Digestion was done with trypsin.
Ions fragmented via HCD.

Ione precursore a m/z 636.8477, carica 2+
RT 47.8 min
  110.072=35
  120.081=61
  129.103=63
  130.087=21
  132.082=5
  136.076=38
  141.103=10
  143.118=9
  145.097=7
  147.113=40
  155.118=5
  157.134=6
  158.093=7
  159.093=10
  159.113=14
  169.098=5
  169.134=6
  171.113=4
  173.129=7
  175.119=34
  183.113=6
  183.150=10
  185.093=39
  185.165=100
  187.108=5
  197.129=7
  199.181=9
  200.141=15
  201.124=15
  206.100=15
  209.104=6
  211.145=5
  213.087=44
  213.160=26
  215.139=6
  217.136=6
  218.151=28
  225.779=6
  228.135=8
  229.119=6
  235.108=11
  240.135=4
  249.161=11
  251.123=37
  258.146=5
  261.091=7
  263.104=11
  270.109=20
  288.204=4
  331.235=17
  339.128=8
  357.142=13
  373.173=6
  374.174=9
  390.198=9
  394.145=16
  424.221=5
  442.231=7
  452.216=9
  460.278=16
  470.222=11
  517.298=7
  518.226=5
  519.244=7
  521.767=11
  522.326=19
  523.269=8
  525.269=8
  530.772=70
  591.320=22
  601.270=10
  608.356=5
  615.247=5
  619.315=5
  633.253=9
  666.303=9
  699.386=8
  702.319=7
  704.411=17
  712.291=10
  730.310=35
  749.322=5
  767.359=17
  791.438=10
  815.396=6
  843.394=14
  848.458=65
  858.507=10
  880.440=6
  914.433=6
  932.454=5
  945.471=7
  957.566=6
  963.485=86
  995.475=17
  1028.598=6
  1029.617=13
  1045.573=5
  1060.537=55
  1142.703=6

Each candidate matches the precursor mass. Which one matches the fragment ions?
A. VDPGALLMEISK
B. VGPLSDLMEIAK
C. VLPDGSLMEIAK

C, peptide VLPDGSLMEIAK. b and y ions with a match: 1 for A, 6 for B and 12 for C.

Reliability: firm
Annotated peaks: {"147.113": "y1", "218.151": "y2", "331.235": "y3", "460.278": "y4", "591.320": "y5", "704.411": "y6", "791.438": "y7", "848.458": "y8", "963.485": "y9", "1060.537": "y10", "530.772": "y10(2+)", "213.160": "b2", "129.103": "y1-H2O", "130.087": "y1-NH3", "200.141": "y2-H2O", "201.124": "y2-NH3", "945.471": "y9-H2O", "521.767": "y10-H2O(2+)", "185.165": "a2", "240.135": "internal GSL-H2O", "258.146": "internal GSL", "270.109": "internal PDG", "357.142": "internal PDGS", "373.173": "internal DGSL", "374.174": "internal LME", "601.270": "internal PDGSLM"}